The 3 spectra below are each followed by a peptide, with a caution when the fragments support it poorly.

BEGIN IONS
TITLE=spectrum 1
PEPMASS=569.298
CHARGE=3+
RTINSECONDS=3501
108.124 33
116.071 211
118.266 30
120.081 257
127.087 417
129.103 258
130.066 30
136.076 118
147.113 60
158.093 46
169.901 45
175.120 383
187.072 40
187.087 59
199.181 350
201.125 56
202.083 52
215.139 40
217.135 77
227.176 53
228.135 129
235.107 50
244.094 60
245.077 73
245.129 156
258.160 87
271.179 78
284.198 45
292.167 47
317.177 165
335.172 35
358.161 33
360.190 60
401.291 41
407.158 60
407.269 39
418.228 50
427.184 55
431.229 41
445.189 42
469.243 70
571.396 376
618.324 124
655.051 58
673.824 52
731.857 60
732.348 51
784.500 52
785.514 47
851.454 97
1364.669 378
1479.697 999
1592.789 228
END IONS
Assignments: 175.12 = y1+, 401.29 = y3+, 571.40 = y5+, 784.50 = y7+, 618.32 = y12++, 1364.67 = y13+, 1479.70 = y14+, 1592.79 = y15+, 227.18 = b2+, 158.09 = y1-NH3+, 271.18 = y2-NH3+, 673.82 = y13-H2O++, 731.86 = y14-NH3++, 199.18 = a2+, 187.07 = internal-EG, 244.09 = internal-AGD, 245.08 = internal-DE, 284.20 = internal-GLL, 358.16 = internal-LDE
Best match: LLDEGEAGDNVGLLLR with a sodium ion in place of a proton (+21.982 Da); the site is not settled
Est. probability: 90%
Measured neutral mass: 1704.872 Da

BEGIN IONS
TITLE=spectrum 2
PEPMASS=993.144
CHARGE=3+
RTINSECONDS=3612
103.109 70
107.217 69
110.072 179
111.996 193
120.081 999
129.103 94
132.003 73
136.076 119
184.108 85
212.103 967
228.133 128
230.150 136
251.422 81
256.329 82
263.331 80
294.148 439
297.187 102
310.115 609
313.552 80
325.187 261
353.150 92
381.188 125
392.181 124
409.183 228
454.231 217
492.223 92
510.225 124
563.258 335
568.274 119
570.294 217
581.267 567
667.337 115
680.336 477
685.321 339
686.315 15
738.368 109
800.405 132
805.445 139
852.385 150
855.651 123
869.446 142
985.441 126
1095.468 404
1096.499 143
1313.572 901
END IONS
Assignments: 310.12 = b3+, 409.18 = b4+, 510.23 = b5+, 581.27 = b6+, 680.34 = b7+, 852.39 = b9+, 1095.47 = b12+, 1313.57 = b14+, 129.10 = y1-H2O+, 492.22 = b5-H2O+, 563.26 = b6-H2O+, 381.19 = a4+, 184.11 = internal-PN-CO, 212.10 = internal-PN, 228.13 = internal-NI, 325.19 = internal-PNI, 392.18 = internal-LDY, 454.23 = internal-PNIE, 110.07 = imm(H), 120.08 = imm(F), 136.08 = imm(Y)
Best match: DGHVTAVGDEGGFAPNIEN(deam)IQALDYIMK with an M+2 precursor
Est. probability: 40%
Close rivals: DGHVTAVGDEGGFAPN(deam)IENIQALDYIMK with an M+2 precursor (prob. 35%); DGHVTAVGDEGGFAPNIENIQ(deam)ALDYIMK with an M+2 precursor (prob. 10%)
Measured neutral mass: 2976.410 Da (M+2 peak)

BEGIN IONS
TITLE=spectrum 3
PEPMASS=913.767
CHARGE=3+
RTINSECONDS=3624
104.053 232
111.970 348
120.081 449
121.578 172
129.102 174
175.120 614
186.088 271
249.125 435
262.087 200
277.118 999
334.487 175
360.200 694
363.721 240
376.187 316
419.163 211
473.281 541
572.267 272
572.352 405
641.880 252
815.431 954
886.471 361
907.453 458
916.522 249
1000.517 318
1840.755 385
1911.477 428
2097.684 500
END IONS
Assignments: 175.12 = y1+, 360.20 = y3+, 473.28 = y4+, 572.35 = y5+, 815.43 = y7+, 886.47 = y8+, 1000.52 = y9+, 277.12 = b2+, 376.19 = b3+, 572.27 = b5-H2O+, 249.13 = a2+, 186.09 = internal-QG, 104.05 = imm(M), 120.08 = imm(F)
Best match: EFVVDMIQGGAGTSTNMNANEVIANR with an M+1 precursor
Est. probability: 50%
Close rivals: EFVVDMIQGGAGTSTN(deam)MNANEVIANR (prob. 30%); EFVVDMIQ(deam)GGAGTSTNMNANEVIANR (prob. 10%)
Deamidation and a 13C precursor both add about 1 Da.
Measured neutral mass: 2738.279 Da (M+1 peak)

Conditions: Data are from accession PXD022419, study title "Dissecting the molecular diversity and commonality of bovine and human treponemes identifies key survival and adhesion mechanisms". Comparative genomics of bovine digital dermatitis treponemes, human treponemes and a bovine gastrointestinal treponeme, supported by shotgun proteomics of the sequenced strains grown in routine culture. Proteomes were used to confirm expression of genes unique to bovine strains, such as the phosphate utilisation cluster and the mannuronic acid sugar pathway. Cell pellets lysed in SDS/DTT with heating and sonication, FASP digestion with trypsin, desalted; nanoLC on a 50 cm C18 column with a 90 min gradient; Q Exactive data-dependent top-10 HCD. Experimental condition: organism: Treponema pedis; material: cell pellet. Cleaved with trypsin. The peptides were measured on Q Exactive.